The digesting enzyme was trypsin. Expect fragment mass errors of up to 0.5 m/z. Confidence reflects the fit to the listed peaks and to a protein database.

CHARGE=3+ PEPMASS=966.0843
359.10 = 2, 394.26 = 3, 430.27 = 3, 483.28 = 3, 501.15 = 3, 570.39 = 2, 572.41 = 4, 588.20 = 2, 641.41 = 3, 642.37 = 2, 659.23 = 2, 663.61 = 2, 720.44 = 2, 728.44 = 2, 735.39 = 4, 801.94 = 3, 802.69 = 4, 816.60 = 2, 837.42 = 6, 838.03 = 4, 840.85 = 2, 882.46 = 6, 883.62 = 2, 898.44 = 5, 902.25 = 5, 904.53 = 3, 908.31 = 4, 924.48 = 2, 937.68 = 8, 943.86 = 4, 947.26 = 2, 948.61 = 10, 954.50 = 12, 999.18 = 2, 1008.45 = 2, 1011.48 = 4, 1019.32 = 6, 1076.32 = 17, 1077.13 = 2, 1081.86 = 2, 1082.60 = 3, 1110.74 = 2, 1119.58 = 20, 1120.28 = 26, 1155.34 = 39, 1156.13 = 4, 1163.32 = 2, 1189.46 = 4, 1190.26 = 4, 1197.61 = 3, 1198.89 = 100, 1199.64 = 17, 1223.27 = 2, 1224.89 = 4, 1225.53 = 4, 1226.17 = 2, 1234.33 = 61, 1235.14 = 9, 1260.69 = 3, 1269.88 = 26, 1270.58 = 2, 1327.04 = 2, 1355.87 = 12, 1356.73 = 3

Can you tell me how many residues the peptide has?
Residue count: 26.

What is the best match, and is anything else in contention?
GEGDAASASNYAEAYNKDAEFYSFYR (confidence 0.99)

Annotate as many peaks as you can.
1198.89 y20++, 1234.33 y21++, 1155.34 y19++, 1269.88 y22++, 1119.58 y18++, 1076.32 y17++ or b12-H2O, 1355.87 y24++, 937.68 y15++, 882.46 y6, 837.42 y13++, 1019.32 y16++, 902.25 y14++, 735.39 y5, 1011.48 y7, 572.41 y4, 501.15 b6, 801.94 y12++, 641.41 b8-H2O, 430.27 b5, 1082.60 y8, 483.28 b6-H2O, 659.23 b8, 570.39 b7-H2O, 883.62 y6 M+1

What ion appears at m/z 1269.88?
The peak at m/z 1269.88 is the ion y22++, which here means the last 22 residues (AASASNYAEAYNKDAEFYSFYR), charge 2+.